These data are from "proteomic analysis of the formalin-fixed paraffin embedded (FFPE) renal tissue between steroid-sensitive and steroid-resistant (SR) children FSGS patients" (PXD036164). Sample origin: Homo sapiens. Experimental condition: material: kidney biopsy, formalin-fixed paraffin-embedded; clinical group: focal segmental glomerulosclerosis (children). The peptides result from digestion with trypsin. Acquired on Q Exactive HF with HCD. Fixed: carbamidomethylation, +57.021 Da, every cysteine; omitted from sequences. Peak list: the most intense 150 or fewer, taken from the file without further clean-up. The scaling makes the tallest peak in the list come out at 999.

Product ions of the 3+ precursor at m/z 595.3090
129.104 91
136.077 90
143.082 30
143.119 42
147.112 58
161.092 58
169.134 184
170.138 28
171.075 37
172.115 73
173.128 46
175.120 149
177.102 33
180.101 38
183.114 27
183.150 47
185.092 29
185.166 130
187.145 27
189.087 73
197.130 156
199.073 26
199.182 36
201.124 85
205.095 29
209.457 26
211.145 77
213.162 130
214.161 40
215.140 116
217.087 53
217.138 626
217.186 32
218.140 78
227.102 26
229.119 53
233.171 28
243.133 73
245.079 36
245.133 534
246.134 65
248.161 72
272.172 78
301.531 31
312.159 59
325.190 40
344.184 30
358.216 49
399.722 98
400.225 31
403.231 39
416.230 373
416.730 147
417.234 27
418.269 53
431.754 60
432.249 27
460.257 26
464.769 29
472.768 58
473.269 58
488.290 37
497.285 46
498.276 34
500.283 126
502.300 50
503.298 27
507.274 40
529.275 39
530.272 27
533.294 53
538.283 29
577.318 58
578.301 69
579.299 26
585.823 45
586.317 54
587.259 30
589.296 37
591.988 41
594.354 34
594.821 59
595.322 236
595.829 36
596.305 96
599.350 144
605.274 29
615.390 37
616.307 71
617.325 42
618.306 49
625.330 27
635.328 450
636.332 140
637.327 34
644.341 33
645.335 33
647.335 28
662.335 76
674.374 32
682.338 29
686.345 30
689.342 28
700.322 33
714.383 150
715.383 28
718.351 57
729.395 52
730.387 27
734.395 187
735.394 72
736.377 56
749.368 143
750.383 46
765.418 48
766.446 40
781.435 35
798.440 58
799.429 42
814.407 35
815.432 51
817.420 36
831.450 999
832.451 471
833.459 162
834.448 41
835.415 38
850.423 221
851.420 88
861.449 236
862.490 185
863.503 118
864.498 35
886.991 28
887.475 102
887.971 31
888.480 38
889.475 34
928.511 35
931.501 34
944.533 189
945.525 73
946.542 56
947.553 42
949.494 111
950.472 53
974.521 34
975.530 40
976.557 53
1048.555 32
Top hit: STGFETLVVTSEDGITK
Chance of being right: 0.90
Mods: none | Chemical formula: C77H126N18O30 | Calculated mass: 1782.8887 Da | Bonds covered: 10 of 16 | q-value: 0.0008 | Protein match: Enoyl-CoA delta isomerase 2 (ECI2, O75521) | Protein positions: 136-152 | Neutral mass: 1782.905 Da
Peaks accounted for: 129.104 y1-H2O, 147.112 y1, 161.092 a2, 171.075 b2-H2O, 189.087 b2, 201.124 y4-NH3 2+, 248.161 y2, 418.269 y4, 533.294 y5, 589.296 precursor-H2O 3+, 662.335 y6, 718.351 b7-H2O, 749.368 y7, 817.420 b8-H2O, 835.415 b8, 850.423 y8, 851.420 y8 M+1, 949.494 y9, 1048.555 y10
Looks chimeric with: DTIFDVPVER/2 at m/z 595.81, with 175.120 y1, 403.231 y3, 500.283 y4, 599.350 y5, 714.383 y6, 861.449 y7